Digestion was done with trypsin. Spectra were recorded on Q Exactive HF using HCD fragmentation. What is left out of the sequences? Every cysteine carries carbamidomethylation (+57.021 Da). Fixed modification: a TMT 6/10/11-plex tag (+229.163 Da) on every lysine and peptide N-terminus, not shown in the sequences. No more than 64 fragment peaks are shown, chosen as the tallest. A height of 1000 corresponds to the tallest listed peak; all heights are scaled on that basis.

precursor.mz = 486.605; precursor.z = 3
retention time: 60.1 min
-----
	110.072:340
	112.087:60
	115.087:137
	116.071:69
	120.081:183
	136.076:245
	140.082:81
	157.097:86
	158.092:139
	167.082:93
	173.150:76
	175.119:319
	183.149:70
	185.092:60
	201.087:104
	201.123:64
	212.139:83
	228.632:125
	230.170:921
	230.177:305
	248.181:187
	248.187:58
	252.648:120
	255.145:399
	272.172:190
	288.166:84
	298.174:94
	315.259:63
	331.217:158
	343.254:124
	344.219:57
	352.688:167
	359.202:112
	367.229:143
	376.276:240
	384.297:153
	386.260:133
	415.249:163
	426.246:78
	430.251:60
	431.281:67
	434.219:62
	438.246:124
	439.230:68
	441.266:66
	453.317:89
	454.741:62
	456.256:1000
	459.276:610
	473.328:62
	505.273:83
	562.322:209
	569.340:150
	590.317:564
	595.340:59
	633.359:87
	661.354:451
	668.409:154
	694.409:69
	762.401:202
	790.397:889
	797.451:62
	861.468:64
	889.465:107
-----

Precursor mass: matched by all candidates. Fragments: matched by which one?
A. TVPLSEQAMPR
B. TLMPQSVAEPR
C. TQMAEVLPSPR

The answer is TQMAEVLPSPR, option C.

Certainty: firm, 99%
Annotated peaks:
R-NH3 immonium: 112.087
PS-CO internal: 157.097
y1-NH3: 158.092
PS-H2O internal: 167.082
y1: 175.119
PS internal: 185.092
AE internal: 201.087
y4 2+: 228.632
whole tag: 230.170
y2-NH3: 255.145
y2: 272.172
LPS internal: 298.174
b1: 331.217
y3: 359.202
a2: 431.281
y4-H2O: 438.246
y4-NH3: 439.230
b2-H2O: 441.266
y4: 456.256
b2: 459.276
a3: 562.322
y5: 569.340
b3: 590.317
a4: 633.359
b4: 661.354
y6: 668.409
a5: 762.401
b5: 790.397
y7: 797.451
a6: 861.468
b6: 889.465